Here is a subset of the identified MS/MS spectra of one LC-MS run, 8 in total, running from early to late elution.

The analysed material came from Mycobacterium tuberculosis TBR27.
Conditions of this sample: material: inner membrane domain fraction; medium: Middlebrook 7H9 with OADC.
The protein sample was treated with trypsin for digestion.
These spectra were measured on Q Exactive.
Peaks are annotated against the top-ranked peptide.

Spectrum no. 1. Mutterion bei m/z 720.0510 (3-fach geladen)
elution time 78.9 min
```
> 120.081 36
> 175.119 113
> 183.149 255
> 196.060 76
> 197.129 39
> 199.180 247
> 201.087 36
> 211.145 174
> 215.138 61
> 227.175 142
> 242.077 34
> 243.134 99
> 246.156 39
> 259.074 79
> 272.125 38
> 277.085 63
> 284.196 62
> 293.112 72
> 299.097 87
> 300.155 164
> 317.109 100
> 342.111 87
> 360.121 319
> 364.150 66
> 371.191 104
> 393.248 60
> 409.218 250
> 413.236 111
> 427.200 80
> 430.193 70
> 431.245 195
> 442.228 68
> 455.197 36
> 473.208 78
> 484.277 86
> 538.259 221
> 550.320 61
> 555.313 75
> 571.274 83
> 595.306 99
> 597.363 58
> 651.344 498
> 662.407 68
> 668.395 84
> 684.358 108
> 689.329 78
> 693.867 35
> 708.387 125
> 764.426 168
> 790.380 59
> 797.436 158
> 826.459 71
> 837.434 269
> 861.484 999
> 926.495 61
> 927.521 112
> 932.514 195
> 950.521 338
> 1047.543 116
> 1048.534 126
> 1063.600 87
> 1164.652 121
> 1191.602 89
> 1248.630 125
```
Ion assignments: 175.119 [y1 +R]; 246.156 [y2 +A]; 409.218 [y3 +Y]; 538.259 [y4 +E]; 651.344 [y5 +L]; 764.426 [y6 +I]; 861.484 [y7 +P]; 431.245 [y7^2]; 932.514 [y8 +A]; 1047.543 [y9 +D]; 1191.602 [y11 +GS]; 1248.630 [y12 +G]; 227.175 [b2 +IL]; 284.196 [b3 +G]; 413.236 [b4 +E]; 597.363 [b6 +IA]; 668.395 [b7 +A]; 797.436 [b8 +E]; 199.180 [a2]; 183.149 [internal PI-CO]; 201.087 [internal AE]; 211.145 [internal PI]; 215.138 [internal EI-CO]; 243.134 [internal EI]; 272.125 [internal AAE]; 293.112 [internal EY]; 300.155 [internal LGE]; 317.109 [internal GGSD]; 364.150 [internal EYA]; 371.191 [internal GEIA]; 1048.534 [y9 13C]
Suggested sequence: ILGEIAAELGGSDAPILEYAR 0.99
Theoretical neutral mass: 2157.1317 Da | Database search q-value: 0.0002 | Protein match: Probable helicase HelY (helY, P9WMR1)

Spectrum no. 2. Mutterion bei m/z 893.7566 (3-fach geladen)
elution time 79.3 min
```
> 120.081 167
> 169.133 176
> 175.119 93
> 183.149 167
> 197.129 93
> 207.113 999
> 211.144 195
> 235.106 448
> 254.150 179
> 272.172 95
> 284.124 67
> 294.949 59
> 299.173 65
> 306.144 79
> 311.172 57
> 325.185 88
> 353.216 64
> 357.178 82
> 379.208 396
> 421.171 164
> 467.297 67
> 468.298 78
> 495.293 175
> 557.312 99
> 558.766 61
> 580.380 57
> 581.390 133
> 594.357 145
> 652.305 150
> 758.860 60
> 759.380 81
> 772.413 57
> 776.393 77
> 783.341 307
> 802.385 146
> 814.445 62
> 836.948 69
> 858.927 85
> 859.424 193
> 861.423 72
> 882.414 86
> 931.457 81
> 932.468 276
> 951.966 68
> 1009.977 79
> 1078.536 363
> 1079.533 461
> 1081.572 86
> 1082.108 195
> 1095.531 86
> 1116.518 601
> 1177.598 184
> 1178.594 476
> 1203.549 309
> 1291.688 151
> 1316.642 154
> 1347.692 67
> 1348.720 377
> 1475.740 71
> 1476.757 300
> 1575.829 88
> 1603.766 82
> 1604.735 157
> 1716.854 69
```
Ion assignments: 175.119 [y1 +R]; 379.208 [y3 +FG]; 652.305 [y6 +GTD]; 783.341 [y7 +M]; 882.414 [y8 +V]; 1116.518 [y10 +PH]; 558.766 [y10^2]; 1203.549 [y11 +S]; 1316.642 [y12 +L]; 758.860 [y14^2 +AE]; 1603.766 [y15 +S]; 802.385 [y15^2]; 1716.854 [y16 +L]; 858.927 [y16^2]; 951.966 [y18^2 +SV]; 235.106 [b2 +SF]; 306.144 [b3 +A]; 421.171 [b4 +D]; 1476.757 [b15]; 1178.594 [y23-H2O^2]; 207.113 [a2]; 357.178 [internal DAGL]; 120.081 [imm F]
Suggested sequence: SFADAGLDSVLSAELSPHVMGTDFGR 0.90
Theoretical neutral mass: 2678.2646 Da | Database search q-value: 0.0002 | Protein match: Isoniazid-induced protein IniA (iniA, P9WJ99)
Probably mixed in: LPVGAGLVFATSDVWPR, charge 2, m/z 892.98; its peaks: 211.144 [b2]; 272.172 [y2]; 495.293 [b6]; 557.312 [y4]; 759.380 [y6]; 931.457 [y8]; 1078.536 [y9]; 1177.598 [y10]; 1347.692 [y12]

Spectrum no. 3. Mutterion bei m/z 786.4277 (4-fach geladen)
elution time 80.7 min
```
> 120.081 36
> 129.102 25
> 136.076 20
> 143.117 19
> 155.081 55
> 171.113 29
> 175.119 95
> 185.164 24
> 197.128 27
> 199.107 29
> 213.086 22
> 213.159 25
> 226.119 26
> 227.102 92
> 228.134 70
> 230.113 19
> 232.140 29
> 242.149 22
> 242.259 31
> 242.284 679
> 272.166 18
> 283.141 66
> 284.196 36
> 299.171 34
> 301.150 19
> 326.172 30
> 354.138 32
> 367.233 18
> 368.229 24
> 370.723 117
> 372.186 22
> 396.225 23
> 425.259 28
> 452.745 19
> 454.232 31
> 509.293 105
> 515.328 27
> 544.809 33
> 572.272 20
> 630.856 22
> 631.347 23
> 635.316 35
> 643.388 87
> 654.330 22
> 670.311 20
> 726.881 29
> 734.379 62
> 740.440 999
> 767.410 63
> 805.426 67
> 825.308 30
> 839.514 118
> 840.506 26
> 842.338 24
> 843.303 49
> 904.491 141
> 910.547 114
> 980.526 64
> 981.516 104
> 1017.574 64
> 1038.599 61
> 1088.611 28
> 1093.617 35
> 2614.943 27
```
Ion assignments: 175.119 [y1 +R]; 232.140 [y2 +G]; 515.328 [y5 +GLI]; 643.388 [y7 +GA]; 740.440 [y8 +P]; 370.723 [y8^2]; 839.514 [y9 +V]; 910.547 [y10 +A]; 1038.599 [y11 +Q]; 354.138 [b3 +SEH]; 635.316 [b6 +PLA]; 734.379 [b7 +V]; 805.426 [b8 +A]; 904.491 [b9 +V]; 452.745 [b9^2]; 1017.574 [b10 +L]; 509.293 [b10^2]; 1088.611 [b11 +A]; 544.809 [b11^2]; 630.856 [b13^2 +AT]; 143.117 [internal AV-CO]; 155.081 [internal PG]; 171.113 [internal AV]; 185.164 [internal VL-CO]; 197.128 [internal VP]; 213.159 [internal VL]; 226.119 [internal PGA]; 228.134 [internal VQ]; 230.113 [internal TQ]; 242.149 [internal AVA]; 283.141 [internal PGAG]; 284.196 [internal LAV]; 299.171 [internal VQA]; 301.150 [internal ATQ]; 372.186 [internal AATQ]; 396.225 [internal QAVP]; 631.347 [b13^2 13C]; 840.506 [y9 13C]
Suggested sequence: SEHPLAVAVLAATQATTAASDVQAVPGAGLIGR 0.99
Theoretical neutral mass: 3141.6782 Da | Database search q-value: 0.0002 | Protein match: Probable cation-transporting ATPase G (ctpG, P9WPS7)

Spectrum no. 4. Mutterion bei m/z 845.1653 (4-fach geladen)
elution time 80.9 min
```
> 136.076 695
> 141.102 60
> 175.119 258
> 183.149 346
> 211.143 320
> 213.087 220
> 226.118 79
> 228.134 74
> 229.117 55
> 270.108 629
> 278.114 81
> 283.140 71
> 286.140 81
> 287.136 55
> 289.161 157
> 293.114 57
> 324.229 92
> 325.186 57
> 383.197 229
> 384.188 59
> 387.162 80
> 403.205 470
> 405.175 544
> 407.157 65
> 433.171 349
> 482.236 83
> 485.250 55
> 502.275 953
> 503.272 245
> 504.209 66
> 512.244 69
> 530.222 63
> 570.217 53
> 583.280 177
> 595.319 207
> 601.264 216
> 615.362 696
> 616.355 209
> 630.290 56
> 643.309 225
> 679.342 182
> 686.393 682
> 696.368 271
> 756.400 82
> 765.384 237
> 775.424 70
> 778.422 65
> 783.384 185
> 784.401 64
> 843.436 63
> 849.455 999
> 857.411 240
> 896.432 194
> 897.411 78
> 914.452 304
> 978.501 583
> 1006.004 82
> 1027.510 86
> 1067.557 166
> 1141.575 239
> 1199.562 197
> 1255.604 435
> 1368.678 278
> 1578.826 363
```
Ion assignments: 175.119 [y1 +R]; 289.161 [y2 +N]; 403.205 [y3 +N]; 502.275 [y4 +V]; 615.362 [y5 +I]; 686.393 [y6 +A]; 849.455 [y7 +Y]; 978.501 [y8 +E]; 1141.575 [y9 +Y]; 1255.604 [y10 +N]; 1368.678 [y11 +I]; 1578.826 [y13 +PI]; 1006.004 [y17^2]; 384.188 [b4]; 512.244 [b5 +Q]; 583.280 [b6 +A]; 696.368 [b7 +I]; 783.384 [b8 +S]; 914.452 [b9 +M]; 1027.510 [b10 +I]; 1199.562 [b12 +DG]; 485.250 [y4-NH3]; 679.342 [b7-NH3]; 765.384 [b8-H2O]; 896.432 [b9-H2O]; 897.411 [b9-NH3]; 183.149 [internal PI-CO]; 211.143 [internal PI]; 213.087 [internal PD]; 226.118 [internal GPA]; 228.134 [internal IN]; 229.117 [internal ID]; 270.108 [internal DGP]; 278.114 [internal NY]; 283.140 [internal PAN]; 286.140 [internal IDG]; 293.114 [internal YE]; 324.229 [internal PII]; 383.197 [internal IDGP]; 407.157 [internal NYE]; 433.171 [internal PDGY]; 482.236 [internal PANQA]; 530.222 [internal PDGYP]; 570.217 [internal NYEY]; 595.319 [internal PANQAI]; 601.264 [internal PAPDGY]; 643.309 [internal PDGYPI]; 136.076 [imm Y]; 503.272 [y4 13C]; 616.355 [y5 13C]
Suggested sequence: TPANQAISMIDGPAPDGYPIINYEYAIVNNR 0.99
Theoretical neutral mass: 3376.6398 Da | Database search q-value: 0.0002 | Protein match: Phosphate-binding protein PstS 1 (pstS1, P9WGU1)

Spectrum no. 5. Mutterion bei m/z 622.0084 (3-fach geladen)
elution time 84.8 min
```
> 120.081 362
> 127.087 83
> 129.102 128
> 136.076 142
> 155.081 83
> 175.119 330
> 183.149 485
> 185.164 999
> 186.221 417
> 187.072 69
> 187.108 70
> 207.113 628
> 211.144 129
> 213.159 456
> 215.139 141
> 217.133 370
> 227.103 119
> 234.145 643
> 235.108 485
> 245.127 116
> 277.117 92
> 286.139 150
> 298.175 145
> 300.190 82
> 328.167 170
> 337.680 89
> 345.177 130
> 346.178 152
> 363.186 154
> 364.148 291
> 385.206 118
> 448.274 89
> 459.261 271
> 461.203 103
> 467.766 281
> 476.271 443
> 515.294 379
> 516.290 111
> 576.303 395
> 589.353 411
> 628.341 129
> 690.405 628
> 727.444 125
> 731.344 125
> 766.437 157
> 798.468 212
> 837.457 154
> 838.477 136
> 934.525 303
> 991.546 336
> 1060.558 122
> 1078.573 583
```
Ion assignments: 234.145 [y2 +SK]; 363.186 [y3 +E]; 476.271 [y4 +L]; 589.353 [y5 +I]; 690.405 [y6 +T]; 934.525 [y8 +PF]; 467.766 [y8^2]; 991.546 [y9 +G]; 1078.573 [y10 +S]; 213.159 [b2 +IV]; 300.190 [b3 +S]; 576.303 [b5 +FE]; 129.102 [y1-H2O]; 345.177 [y3-H2O]; 1060.558 [y10-H2O]; 185.164 [a2]; 127.087 [internal GP-CO]; 155.081 [internal GP]; 183.149 [internal PL-CO]; 187.108 [internal VS]; 207.113 [internal SF-CO]; 211.144 [internal PL]; 215.139 [internal TI]; 217.133 [internal PF-CO]; 227.103 [internal EP]; 235.108 [internal SF]; 245.127 [internal PF]; 277.117 [internal FE]; 298.175 [internal PLS]; 328.167 [internal PFT-H2O]; 346.178 [internal PFT]; 364.148 [internal SFE]; 459.261 [internal PFTI]; 461.203 [internal SFEP]; 120.081 [imm F]
Suggested sequence: IVSFEPLSGPFTILESK 0.99
Theoretical neutral mass: 1863.0030 Da | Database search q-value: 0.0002 | Protein match: FkbM family methyltransferase (ERS007720_03513, A0A655IC56)

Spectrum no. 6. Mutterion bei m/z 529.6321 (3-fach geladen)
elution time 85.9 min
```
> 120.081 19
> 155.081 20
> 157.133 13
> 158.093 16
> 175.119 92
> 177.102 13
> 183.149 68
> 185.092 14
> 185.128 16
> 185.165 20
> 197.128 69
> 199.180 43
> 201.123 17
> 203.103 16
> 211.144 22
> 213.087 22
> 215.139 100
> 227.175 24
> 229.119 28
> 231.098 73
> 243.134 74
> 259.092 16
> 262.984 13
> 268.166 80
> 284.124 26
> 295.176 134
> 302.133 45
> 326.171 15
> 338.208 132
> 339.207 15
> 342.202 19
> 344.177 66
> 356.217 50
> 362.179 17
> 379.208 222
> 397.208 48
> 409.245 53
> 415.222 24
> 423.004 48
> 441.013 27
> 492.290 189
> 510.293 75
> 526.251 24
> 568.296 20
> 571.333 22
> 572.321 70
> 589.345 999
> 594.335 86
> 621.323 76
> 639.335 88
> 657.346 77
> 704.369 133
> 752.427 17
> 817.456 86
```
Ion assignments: 175.119 [y1 +R]; 379.208 [y3 +GF]; 492.290 [y4 +L]; 589.345 [y5 +P]; 295.176 [y5^2]; 704.369 [y6 +D]; 817.456 [y7 +L]; 243.134 [b2 +EI]; 356.217 [b3 +L]; 657.346 [b6 +ATE]; 158.093 [y1-NH3]; 362.179 [y3-NH3]; 572.321 [y5-NH3]; 344.177 [y6-NH3^2]; 338.208 [b3-H2O]; 510.293 [b5-H2O]; 639.335 [b6-H2O]; 215.139 [a2]; 157.133 [internal LA-CO]; 183.149 [internal PL-CO]; 185.092 [internal DP-CO]; 185.128 [internal LA]; 199.180 [internal IL-CO]; 201.123 [internal LD-CO]; 203.103 [internal TE-CO]; 211.144 [internal PL]; 213.087 [internal DP]; 227.175 [internal IL]; 229.119 [internal LD]; 231.098 [internal TE]; 268.166 [internal PLG]; 284.124 [internal ATE-H2O]; 302.133 [internal ATE]; 326.171 [internal LDP]; 342.202 [internal ILD]; 415.222 [internal LATE]; 120.081 [imm F]; 339.207 [b3-H2O 13C]
Suggested sequence: EILATEILDPLGFR 0.99
Theoretical neutral mass: 1585.8716 Da | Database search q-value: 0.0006

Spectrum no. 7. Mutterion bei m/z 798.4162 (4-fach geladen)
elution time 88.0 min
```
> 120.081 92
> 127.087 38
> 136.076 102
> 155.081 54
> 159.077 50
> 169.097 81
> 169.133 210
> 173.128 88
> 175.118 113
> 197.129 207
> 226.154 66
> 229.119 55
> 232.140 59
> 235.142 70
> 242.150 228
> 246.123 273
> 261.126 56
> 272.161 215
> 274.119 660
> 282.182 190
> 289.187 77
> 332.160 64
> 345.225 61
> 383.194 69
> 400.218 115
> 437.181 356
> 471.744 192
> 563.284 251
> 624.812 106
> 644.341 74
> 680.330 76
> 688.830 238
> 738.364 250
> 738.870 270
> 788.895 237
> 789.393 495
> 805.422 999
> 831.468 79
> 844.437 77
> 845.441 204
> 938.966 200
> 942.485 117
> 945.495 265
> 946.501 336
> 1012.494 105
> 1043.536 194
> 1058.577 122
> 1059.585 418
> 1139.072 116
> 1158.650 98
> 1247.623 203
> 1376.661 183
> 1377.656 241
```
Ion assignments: 175.118 [y1 +R]; 345.225 [y3 +AV]; 805.422 [y7]; 942.485 [y8 +H]; 471.744 [y8^2]; 1043.536 [y9 +T]; 1247.623 [y11 +GF]; 1376.661 [y12 +E]; 688.830 [y12^2]; 738.364 [y13^2 +V]; 788.895 [y14^2 +T]; 845.441 [y15^2 +L]; 159.077 [b2 +SA]; 272.161 [b3 +L]; 400.218 [b4 +Q]; 563.284 [b5 +Y]; 680.330 [y12-NH3^2]; 383.194 [b4-NH3]; 127.087 [internal GP-CO]; 155.081 [internal GP]; 169.097 [internal PA]; 169.133 [internal PV-CO]; 197.129 [internal PV]; 229.119 [internal VE]; 242.150 [internal LQ]; 261.126 [internal YP]; 282.182 [internal PAL]; 332.160 [internal YPA]; 120.081 [imm F]; 136.076 [imm Y]; 738.870 [y13^2 13C]; 1377.656 [y12 13C]
Suggested sequence: SALQYPALAGPVFDALTVEGFTHPEYAAVR 0.90
Theoretical neutral mass: 3189.6135 Da | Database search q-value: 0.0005 | Protein match: DNA primase (dnaG, P9WNW1)

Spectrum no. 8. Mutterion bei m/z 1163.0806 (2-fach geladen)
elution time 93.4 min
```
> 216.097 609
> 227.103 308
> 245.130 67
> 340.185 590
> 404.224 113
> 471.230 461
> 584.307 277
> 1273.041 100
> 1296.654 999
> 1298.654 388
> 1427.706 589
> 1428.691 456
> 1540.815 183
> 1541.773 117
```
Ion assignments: 404.224 [y4]; 1296.654 [y12]; 1427.706 [y13 +M]; 216.097 [b2 +TN]; 227.103 [internal PE]; 245.130 [internal LM]; 340.185 [internal PEL]; 471.230 [internal PELM]; 584.307 [internal PELMI]; 1428.691 [y13 13C]
Suggested sequence: TNVPELMIMPFTESLAFGATR 0.90
Theoretical neutral mass: 2324.1545 Da | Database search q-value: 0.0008 | Protein match: Putative amidase AmiB2 (amiB2, P9WQ97)